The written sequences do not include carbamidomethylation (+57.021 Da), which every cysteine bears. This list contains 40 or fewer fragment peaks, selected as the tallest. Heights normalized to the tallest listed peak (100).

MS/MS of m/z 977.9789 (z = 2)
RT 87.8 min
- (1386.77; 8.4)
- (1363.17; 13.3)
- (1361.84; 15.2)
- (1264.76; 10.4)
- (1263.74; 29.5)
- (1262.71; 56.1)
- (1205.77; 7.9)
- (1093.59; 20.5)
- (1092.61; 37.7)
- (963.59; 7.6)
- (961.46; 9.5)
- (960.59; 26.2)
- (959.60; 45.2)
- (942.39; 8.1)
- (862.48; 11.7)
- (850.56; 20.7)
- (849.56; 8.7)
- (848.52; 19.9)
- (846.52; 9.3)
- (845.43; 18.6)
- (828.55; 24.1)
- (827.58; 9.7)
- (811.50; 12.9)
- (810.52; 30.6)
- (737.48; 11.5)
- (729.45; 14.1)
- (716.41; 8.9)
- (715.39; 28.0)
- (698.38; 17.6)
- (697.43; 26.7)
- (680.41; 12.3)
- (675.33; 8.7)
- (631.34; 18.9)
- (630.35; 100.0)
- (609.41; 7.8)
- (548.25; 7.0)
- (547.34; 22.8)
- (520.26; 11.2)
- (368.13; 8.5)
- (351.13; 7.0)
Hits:
1. LGNQYDDDALLQSYLAR	90%
2. SLDNYVGIDEPADTIFGK via the M+1 peak	5%
The fragments do not clearly separate these candidates.
Mods: none
Error: +0.0 ppm
Intensity explained: 6%
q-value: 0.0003
Protein: Acyl-CoA dehydrogenase (MXAN_3978, Q1D5B5)
Position in protein: 10-26
Taxon: Myxococcus xanthus
Neutral mass: 1953.943 Da
Residues the ladder does not order: L1-A9, S13-R17
Explained peaks for the leading candidate:
ion	m/z
y(5)+	609.41
y(6)+	737.48
y(7)+	850.56
y(8)+	963.59

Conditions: The biological source of the sample is Myxococcus xanthus DK 1622. The sample: strain: DK1622; material: colony cells from interaction zone; medium: CTT agar (1.5%); pairing: wild type with wild type (non-boundary); genotype: wild type. The digestion used trypsin. Instrument used: LTQ Orbitrap Velos. Fragmentation used: CID. MS2 resolution: low (0.5 m/z tolerance).